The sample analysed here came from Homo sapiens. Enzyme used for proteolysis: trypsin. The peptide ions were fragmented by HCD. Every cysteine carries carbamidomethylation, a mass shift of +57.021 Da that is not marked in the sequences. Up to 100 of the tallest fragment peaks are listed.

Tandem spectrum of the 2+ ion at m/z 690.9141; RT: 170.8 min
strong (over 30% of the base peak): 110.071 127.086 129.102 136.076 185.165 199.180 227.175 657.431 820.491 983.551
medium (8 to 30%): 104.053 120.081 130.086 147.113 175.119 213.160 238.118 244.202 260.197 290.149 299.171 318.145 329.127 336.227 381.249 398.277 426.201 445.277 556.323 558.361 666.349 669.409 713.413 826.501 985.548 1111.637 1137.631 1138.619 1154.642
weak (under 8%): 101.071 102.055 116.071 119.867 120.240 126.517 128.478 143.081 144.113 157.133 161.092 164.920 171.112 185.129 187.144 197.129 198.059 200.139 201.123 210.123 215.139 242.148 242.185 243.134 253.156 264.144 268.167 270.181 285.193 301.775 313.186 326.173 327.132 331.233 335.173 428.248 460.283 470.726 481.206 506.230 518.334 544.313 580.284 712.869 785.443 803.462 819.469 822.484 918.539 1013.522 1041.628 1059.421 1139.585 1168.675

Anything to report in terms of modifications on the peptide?
Yes, the peptide has carbamylation on the N-terminus.

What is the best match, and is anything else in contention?
[Carbamyl]-LLKYYVLNALK, probability 0.98

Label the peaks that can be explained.
147.113 [y1], 260.197 [y2], 331.233 [y3], 445.277 [y4], 558.361 [y5], 657.431 [y6], 820.491 [y7], 983.551 [y8], 1111.637 [y9], 556.323 [y9++], 270.181 [b2], 398.277 [b3], 130.086 [y1-NH3], 428.248 [y4-NH3], 803.462 [y7-NH3], 381.249 [b3-NH3], 544.313 [b4-NH3], 918.539 [b7-H2O], 129.102 [a1], 242.185 [a2], 157.133 [int AL-CO], 185.129 [int AL], 185.165 [int VL-CO], 213.160 [int VL], 299.171 [int LNA], 327.132 [int YY], 426.201 [int YYV], 136.076 [Imm-Y]